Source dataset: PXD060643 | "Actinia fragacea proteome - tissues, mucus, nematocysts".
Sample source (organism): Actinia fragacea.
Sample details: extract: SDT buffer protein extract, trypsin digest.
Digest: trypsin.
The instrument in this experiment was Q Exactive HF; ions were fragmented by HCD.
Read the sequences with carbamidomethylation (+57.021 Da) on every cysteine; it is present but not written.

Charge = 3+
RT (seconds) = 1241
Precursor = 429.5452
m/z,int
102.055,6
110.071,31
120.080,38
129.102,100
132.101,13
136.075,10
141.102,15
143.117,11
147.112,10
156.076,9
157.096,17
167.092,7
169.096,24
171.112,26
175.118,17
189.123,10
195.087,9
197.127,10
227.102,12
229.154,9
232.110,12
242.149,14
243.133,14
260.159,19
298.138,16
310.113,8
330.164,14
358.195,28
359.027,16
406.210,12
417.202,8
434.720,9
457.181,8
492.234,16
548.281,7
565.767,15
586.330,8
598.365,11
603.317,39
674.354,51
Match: GVFDGHAGANVSR
Certainty: 99%
Modifications: none
Calculated mass: 1285.6163 Da
Share of listed intensity explained: 53%
Cleavages seen: 7 of 12
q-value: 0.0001
Peptide ends: one end was not made by the enzyme
Fragment matches:
ion	m/z
imm. H	110.071
imm. F	120.080
a2	129.102
b2	157.096
internal-GH-CO	167.092
y1	175.118
internal-GH	195.087
internal-DGH	310.113
y8++	406.210
y9++	434.720
internal-FDGH	457.181
y10++	492.234
y11++	565.767
y6	603.317
y7	674.354